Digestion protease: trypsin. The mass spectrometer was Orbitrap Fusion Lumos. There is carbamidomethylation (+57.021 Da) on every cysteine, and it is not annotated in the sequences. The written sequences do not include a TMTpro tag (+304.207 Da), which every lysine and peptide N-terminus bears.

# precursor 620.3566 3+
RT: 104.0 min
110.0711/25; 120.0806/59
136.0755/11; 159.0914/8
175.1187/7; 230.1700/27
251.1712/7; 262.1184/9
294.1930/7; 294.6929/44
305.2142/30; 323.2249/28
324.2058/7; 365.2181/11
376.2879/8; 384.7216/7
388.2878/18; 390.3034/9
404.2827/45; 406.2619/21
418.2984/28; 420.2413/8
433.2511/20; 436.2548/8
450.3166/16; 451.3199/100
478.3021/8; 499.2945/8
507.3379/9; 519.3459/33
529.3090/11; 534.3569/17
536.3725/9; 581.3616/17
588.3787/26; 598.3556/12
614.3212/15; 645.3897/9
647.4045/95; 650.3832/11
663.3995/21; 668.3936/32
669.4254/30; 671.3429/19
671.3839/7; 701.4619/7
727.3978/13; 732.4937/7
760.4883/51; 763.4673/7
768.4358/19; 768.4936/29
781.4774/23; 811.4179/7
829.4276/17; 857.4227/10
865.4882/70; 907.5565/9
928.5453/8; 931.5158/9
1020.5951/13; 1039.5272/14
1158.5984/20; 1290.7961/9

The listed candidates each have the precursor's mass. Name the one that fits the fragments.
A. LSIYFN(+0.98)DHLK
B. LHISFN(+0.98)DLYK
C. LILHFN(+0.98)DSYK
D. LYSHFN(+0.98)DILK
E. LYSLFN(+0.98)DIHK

Choose E, LYSLFN(+0.98)DIHK. Series b and y, matched ions: 7 for A, 2 for B, 2 for C, 5 for D and 11 for E.

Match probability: 0.95
Peak annotations: y1+ +K at 451.3199, y2+ +H at 588.3787, y2++ at 294.6929, y3+ +I at 701.4619, y5+ +N(+0.98)D at 931.5158, b1+ +L at 418.2984, b2+ +Y at 581.3616, b3+ +S at 668.3936, b4+ +L at 781.4774, b5+ +F at 928.5453, b7+ +N(+0.98)D at 1158.5984, b3-H2O+ at 650.3832, b4-H2O+ at 763.4673, a1+ at 390.3034, H immonium at 110.0711, F immonium at 120.0806, Y immonium at 136.0755, intact tag at 305.2142